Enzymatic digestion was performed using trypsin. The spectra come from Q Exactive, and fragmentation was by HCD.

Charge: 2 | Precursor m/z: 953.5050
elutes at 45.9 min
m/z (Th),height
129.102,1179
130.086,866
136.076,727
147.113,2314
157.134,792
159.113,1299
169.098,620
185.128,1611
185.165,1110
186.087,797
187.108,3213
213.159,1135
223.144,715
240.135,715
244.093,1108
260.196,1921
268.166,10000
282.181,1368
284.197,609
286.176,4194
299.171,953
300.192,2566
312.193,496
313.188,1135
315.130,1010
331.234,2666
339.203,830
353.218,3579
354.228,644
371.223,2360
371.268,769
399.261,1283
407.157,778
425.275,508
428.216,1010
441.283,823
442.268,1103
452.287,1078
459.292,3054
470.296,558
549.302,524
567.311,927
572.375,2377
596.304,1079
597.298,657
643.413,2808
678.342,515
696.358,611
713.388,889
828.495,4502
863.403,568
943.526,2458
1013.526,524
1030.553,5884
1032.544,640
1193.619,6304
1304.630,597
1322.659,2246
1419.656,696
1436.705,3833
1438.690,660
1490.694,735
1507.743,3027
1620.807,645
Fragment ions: 129.102 y(1)-H2O, 130.086 y(1)-NH3, 136.076 immonium Y, 147.113 y(1), 157.134 internal-LA-CO, 159.113 a(2), 169.098 b(2)-H2O, 185.128 internal-LA, 185.165 internal-VL-CO, 186.087 internal-AN, 187.108 b(2), 213.159 internal-VL, 244.093 internal-NE, 260.196 y(2), 268.166 b(3)-H2O, 282.181 internal-SVL-H2O, 284.197 internal-VLA, 286.176 b(3), 299.171 internal-LAN, 300.192 internal-SVL, 313.188 internal-QAL, 315.130 internal-ANE, 331.234 y(3), 371.268 a(4), 399.261 b(4), 407.157 internal-NEY, 428.216 internal-LANE, 441.283 y(4)-H2O, 442.268 y(4)-NH3, 452.287 b(5)-H2O, 459.292 y(4), 470.296 b(5), 567.311 b(6)-NH3, 572.375 y(5), 643.413 y(6), 696.358 b(7)-NH3, 713.388 b(7), 828.495 y(8), 943.526 y(9), 1013.526 y(10)-NH3, 1030.553 y(10), 1193.619 y(11), 1322.659 y(12), 1436.705 y(13), 1490.694 y(14)-NH3, 1507.743 y(14), 1620.807 y(15)
Leading candidate: VSVLANEYSDGQALQALK
Probability: 99%
Alternative assignments: none
Modified residues: none | Elemental formula: C83H136N22O29 | Precursor error: +5.8 ppm | Cleavages seen: 15 of 17 | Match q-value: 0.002